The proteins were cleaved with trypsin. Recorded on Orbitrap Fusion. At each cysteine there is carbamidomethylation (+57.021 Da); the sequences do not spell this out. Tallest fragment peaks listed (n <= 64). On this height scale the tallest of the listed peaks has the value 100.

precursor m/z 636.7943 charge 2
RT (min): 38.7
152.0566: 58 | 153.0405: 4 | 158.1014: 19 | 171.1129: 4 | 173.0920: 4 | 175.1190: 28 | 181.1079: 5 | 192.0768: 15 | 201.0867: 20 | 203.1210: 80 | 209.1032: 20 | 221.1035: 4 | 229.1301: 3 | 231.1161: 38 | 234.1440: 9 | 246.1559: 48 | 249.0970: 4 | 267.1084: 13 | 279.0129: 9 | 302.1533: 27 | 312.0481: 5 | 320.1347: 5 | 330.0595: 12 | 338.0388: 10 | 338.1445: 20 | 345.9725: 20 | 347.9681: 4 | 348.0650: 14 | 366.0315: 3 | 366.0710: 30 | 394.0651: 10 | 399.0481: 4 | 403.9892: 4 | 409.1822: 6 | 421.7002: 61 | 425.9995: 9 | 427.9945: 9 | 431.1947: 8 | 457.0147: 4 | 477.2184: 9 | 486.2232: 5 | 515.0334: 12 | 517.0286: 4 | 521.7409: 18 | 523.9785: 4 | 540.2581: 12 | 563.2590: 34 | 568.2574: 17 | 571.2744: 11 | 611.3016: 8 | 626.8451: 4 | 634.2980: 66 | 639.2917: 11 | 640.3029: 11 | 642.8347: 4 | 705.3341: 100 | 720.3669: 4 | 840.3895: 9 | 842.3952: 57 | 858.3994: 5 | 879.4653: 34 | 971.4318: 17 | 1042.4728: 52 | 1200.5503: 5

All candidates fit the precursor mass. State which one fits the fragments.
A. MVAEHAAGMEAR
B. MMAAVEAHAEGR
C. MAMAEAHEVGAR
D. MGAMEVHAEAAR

A = MVAEHAAGMEAR. Matched b and y ions stand at 17 for A, 2 for B, 3 for C and 3 for D.

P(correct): 99%
Peak annotations: 175.1190 y1; 246.1559 y2; 563.2590 y5; 634.2980 y6; 705.3341 y7; 842.3952 y8; 421.7002 y8++; 971.4318 y9; 486.2232 y9++; 1042.4728 y10; 521.7409 y10++; 571.2744 y11++; 231.1161 b2; 302.1533 b3; 431.1947 b4; 568.2574 b5; 639.2917 b6; 229.1301 y2-NH3; 477.2184 y9-H2O++; 203.1210 a2; 540.2581 a5; 171.1129 internal VA; 173.0920 internal AE-CO; 181.1079 internal HA-CO; 201.0867 internal AE; 209.1032 internal HA; 249.0970 internal EH-H2O; 267.1084 internal EH; 320.1347 internal AEH-H2O; 338.1445 internal AEH; 409.1822 internal AEHA